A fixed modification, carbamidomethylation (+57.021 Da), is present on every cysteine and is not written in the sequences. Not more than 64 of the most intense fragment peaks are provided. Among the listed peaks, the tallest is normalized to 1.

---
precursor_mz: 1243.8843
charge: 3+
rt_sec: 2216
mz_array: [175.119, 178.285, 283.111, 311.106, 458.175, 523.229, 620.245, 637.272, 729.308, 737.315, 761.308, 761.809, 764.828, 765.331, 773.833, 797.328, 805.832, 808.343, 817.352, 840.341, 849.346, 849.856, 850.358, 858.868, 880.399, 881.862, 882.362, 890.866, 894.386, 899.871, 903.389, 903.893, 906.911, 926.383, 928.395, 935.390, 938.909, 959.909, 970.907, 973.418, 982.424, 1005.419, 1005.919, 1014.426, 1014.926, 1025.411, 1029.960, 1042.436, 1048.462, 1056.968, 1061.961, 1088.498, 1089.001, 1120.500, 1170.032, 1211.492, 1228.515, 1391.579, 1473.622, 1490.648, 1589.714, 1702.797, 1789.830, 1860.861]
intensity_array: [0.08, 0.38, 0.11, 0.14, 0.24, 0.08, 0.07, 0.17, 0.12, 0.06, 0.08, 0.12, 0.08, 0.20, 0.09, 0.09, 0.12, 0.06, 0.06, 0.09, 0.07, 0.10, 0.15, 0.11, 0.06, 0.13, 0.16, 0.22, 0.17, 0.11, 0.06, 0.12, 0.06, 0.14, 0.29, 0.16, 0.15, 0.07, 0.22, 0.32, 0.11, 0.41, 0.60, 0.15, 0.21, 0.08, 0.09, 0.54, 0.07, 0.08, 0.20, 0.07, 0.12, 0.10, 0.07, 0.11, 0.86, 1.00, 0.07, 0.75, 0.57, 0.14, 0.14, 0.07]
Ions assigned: {"175.119": "y1", "523.229": "y4", "637.272": "y5", "765.331": "y6", "928.395": "y7", "1042.436": "y8", "1228.515": "y9", "1391.579": "y10", "1490.648": "y11", "1589.714": "y12", "1702.797": "y13", "1789.830": "y14", "1860.861": "y15", "311.106": "b2", "458.175": "b3", "880.399": "b7", "805.832": "b14²⁺", "849.346": "b15²⁺", "899.871": "b16²⁺", "935.390": "b17²⁺", "970.907": "b18²⁺", "1014.426": "b19²⁺", "1120.500": "b21²⁺", "1170.032": "b22²⁺", "620.245": "y5-NH3", "1025.411": "y8-NH3", "1211.492": "y9-NH3", "1473.622": "y11-NH3", "737.315": "y11-NH3²⁺", "761.308": "b13-H2O²⁺", "840.341": "b15-H2O²⁺", "890.866": "b16-H2O²⁺", "926.383": "b17-H2O²⁺", "1005.419": "b19-H2O²⁺", "1061.961": "b20-H2O²⁺", "283.111": "a2", "761.809": "b13-H2O²⁺ M+1", "849.856": "b15²⁺ M+1", "850.358": "b15²⁺ M+2", "1005.919": "b19-H2O²⁺ M+1", "1014.926": "b19²⁺ M+1"}
Possible identities:
  M[Oxidation]YFLTAHHCGM[Oxidation]GTASTAASIVVYWNYQNSTCR, almost certain, 98%
Mods: oxidation on M1 and oxidation on M11
Formula: C161H237N45O50S4
Calculated monoisotopic mass: 3728.6269 Da
Precursor error: +1.1 ppm
Protein: Protease 1 (P15636)
Residues: 255-286
Species: Achromobacter lyticus
Order not shown by the fragments: M1-Y2, L4-H7, H8-A14, S29-C31

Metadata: The sample under study is from Escherichia coli. Conditions of this sample: run type: fraction series; strain: K12; material: affinity pull-down eluate from cell lysate; genotype: SPA-tagged yacL; treatment: anti-FLAG pull-down, bait YacL; extract: sulfo-SDA crosslinked tryptic peptides, peptide size exclusion fraction; fraction: SEC fraction 06. The digest was prepared with trypsin. Instrument = Orbitrap Fusion Lumos.